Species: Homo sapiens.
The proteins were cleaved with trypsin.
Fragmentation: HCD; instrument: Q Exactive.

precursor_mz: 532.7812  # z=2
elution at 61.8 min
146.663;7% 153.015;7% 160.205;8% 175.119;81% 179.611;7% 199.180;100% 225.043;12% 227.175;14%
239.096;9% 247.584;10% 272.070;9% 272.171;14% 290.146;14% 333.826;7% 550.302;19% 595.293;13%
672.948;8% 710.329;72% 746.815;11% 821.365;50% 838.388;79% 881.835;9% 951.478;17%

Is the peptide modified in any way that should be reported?
Yes, list carbamidomethylation on C4.

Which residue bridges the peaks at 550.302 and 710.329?
Here the gap is 160.027, a match for cysteine (C) with carbamidomethylation with its residue mass of 160.031.

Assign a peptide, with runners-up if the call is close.
* ILQC(+57.02)FLDR: 99%

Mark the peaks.
175.119 (y1), 199.180 (a2), 227.175 (b2), 290.146 (y2), 550.302 (y4), 710.329 (y5), 821.365 (y6-NH3), 838.388 (y6), 951.478 (y7)

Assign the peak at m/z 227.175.
The ion at m/z 227.175 is b2, corresponding to the first 2 residues (IL), charge 1+.

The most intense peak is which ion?
You are looking at a2 at m/z 199.180, which corresponds to the first 2 residues (IL), charge 1+, minus CO.